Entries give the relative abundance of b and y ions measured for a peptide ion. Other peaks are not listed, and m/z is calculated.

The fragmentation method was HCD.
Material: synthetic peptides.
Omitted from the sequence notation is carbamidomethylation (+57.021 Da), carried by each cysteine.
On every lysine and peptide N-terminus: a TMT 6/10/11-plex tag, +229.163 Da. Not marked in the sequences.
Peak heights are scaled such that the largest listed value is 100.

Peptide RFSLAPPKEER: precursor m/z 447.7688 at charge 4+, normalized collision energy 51
175.119 100 y(1)
193.639 39 b(1)(2+)
267.173 18 b(2)(2+)
304.162 58 y(2)
310.690 45 b(3)(2+)
367.232 22 b(4)(2+)
395.735 2 y(4)(2+)
402.750 29 b(5)(2+)
433.204 10 y(3)
444.261 12 y(5)(2+)
451.276 7 b(6)(2+)
492.787 7 y(6)(2+)
528.306 2 y(7)(2+)
533.340 5 b(2)
620.372 21 b(3)
733.456 16 b(4)
804.493 8 b(5)
887.515 4 y(5)
984.568 1 y(6)

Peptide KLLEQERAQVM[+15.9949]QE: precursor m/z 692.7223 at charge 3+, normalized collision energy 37
148.060 40 y(1)
276.119 17 y(2)
294.218 86 b(1)(2+)
350.760 98 b(2)(2+)
407.302 72 b(3)(2+)
423.154 12 y(3)
471.823 81 b(4)(2+)
535.852 49 b(5)(2+)
587.428 36 b(1)
600.374 62 b(6)(2+)
678.424 23 b(7)(2+)
713.943 40 b(8)(2+)
777.972 100 b(9)(2+)
827.506 54 b(10)(2+)
901.024 8 b(11)(2+)

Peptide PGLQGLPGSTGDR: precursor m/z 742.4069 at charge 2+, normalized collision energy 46
175.119 100 y(1)
290.146 4 y(2)
327.223 2 b(1)
347.167 9 y(3)
384.244 58 b(2)
448.215 7 y(4)
497.328 35 b(3)
535.247 5 y(5)
592.269 4 y(6)
625.387 33 b(4)
682.409 49 b(5)
689.321 21 y(7)
795.493 8 b(6)
802.405 3 y(8)
859.427 7 y(9)
949.567 1 b(8)
987.485 1 y(10)
1100.569 2 y(11)
1157.591 3 y(12)

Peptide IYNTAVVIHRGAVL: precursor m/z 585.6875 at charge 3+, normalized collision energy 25
132.102 10 y(1)
231.170 11 y(2)
326.698 17 y(6)(2+)
343.254 5 b(1)
383.240 37 y(7)(2+)
432.774 61 y(8)(2+)
482.309 38 y(9)(2+)
506.318 5 b(2)
515.330 22 y(5)
517.827 9 y(10)(2+)
568.351 4 y(11)(2+)
620.361 20 b(3)
620.866 13 b(9)(2+)
652.389 98 y(6)
698.917 10 b(10)(2+)
721.408 40 b(4)
762.946 24 b(12)(2+)
765.473 90 y(7)
792.445 100 b(5)
812.480 18 b(13)(2+)
864.541 88 y(8)
891.514 62 b(6)
963.610 37 y(9)
990.582 21 b(7)
1034.647 2 y(10)
1103.666 5 b(8)

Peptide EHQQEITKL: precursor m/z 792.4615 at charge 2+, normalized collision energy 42
359.213 100 b(1)
441.219 4 b(5)(2+)
489.360 32 y(2)
496.272 63 b(2)
590.407 58 y(3)
613.359 5 y(8)(2+)
624.330 56 b(3)
703.492 30 y(4)
726.914 6 b(8)(2+)
752.389 35 b(4)
832.534 24 y(5)
881.431 57 b(5)
960.593 22 y(6)
994.516 25 b(6)
1088.651 14 y(7)
1095.563 9 b(7)
1225.710 13 y(8)

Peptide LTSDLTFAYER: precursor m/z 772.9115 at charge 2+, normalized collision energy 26
175.119 62 y(1)
343.254 50 b(1)
444.302 12 b(2)
646.361 100 b(4)
860.493 25 b(6)
899.462 88 y(7)
1007.561 12 b(7)
1078.598 38 b(8)
1101.521 12 y(9)
1202.569 75 y(10)
1241.661 12 b(9)
1370.704 38 b(10)

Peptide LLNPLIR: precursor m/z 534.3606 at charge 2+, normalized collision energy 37
175.119 58 y(1)
288.203 4 y(2)
343.254 21 b(1)
456.338 17 b(2)
498.340 13 y(4)
570.381 100 b(3)
612.383 10 y(5)
667.434 8 b(4)
725.467 24 y(6)
780.518 37 b(5)
893.602 12 b(6)

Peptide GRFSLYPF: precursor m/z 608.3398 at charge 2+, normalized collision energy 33
166.086 1 y(1)
263.139 100 y(2)
339.200 4 b(4)(2+)
395.742 10 b(5)(2+)
426.202 7 y(3)
443.293 1 b(2)
477.274 57 b(6)(2+)
525.800 23 b(7)(2+)
677.393 1 b(4)
790.477 11 b(5)
953.541 32 b(6)

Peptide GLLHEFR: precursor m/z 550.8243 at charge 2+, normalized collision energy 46
175.119 55 y(1)
287.192 35 b(1)
294.648 2 y(4)(2+)
322.187 60 y(2)
325.713 14 b(4)(2+)
390.234 5 b(5)(2+)
400.276 88 b(2)
451.230 5 y(3)
513.360 100 b(3)
588.289 6 y(4)
650.419 12 b(4)
701.373 3 y(5)
779.461 3 b(5)

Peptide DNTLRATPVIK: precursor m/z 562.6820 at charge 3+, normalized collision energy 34
343.244 36 y(4)(2+)
345.197 37 b(1)
376.276 74 y(1)
393.768 3 y(5)(2+)
415.240 59 b(5)(2+)
450.759 12 b(6)(2+)
459.240 12 b(2)
489.360 80 y(2)
501.283 30 b(7)(2+)
507.337 5 y(7)(2+)
549.809 3 b(8)(2+)
560.288 49 b(3)
563.879 11 y(8)(2+)
588.428 28 y(3)
599.343 30 b(9)(2+)
614.403 8 y(9)(2+)
655.885 22 b(10)(2+)
671.424 53 y(10)(2+)
673.372 20 b(4)
685.481 100 y(4)
786.529 11 y(5)
857.566 13 y(6)
1001.558 4 b(7)
1197.679 2 b(9)

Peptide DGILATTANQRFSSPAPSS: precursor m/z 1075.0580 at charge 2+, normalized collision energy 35
193.082 5 y(2)
290.135 81 y(3)
345.197 71 b(1)
361.172 6 y(4)
402.219 70 b(2)
458.225 17 y(5)
515.303 100 b(3)
545.257 6 y(6)
628.387 61 b(4)
685.883 11 b(11)(2+)
699.424 38 b(5)
759.417 2 b(12)(2+)
779.357 1 y(8)
800.472 16 b(6)
802.933 7 b(13)(2+)
846.449 10 b(14)(2+)
894.976 5 b(15)(2+)
901.519 9 b(7)
930.494 24 b(16)(2+)
935.458 3 y(9)
972.556 7 b(8)
979.021 2 b(17)(2+)
1022.537 7 b(18)(2+)
1063.517 4 y(10)
1086.599 7 b(9)
1177.560 6 y(11)
1214.658 3 b(10)
1248.597 8 y(12)
1349.644 11 y(13)
1450.692 16 y(14)
1521.729 17 y(15)
1634.813 15 y(16)
1691.891 2 b(14)
1747.897 1 y(17)
1804.919 9 y(18)
1859.981 1 b(16)

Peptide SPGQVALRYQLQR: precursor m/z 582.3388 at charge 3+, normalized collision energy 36
175.119 88 y(1)
303.178 13 y(2)
317.202 48 b(1)
416.262 13 y(3)
432.246 3 y(6)(2+)
471.276 27 b(3)
488.788 4 y(7)(2+)
519.817 18 b(8)(2+)
524.307 4 y(8)(2+)
544.320 14 y(4)
573.841 5 y(9)(2+)
599.335 100 b(4)
601.348 9 b(9)(2+)
637.870 3 y(10)(2+)
665.377 58 b(10)(2+)
666.381 18 y(11)(2+)
698.403 27 b(5)
707.383 45 y(5)
714.907 90 y(12)(2+)
721.919 34 b(11)(2+)
769.441 27 b(6)
785.949 61 b(12)(2+)
882.525 5 b(7)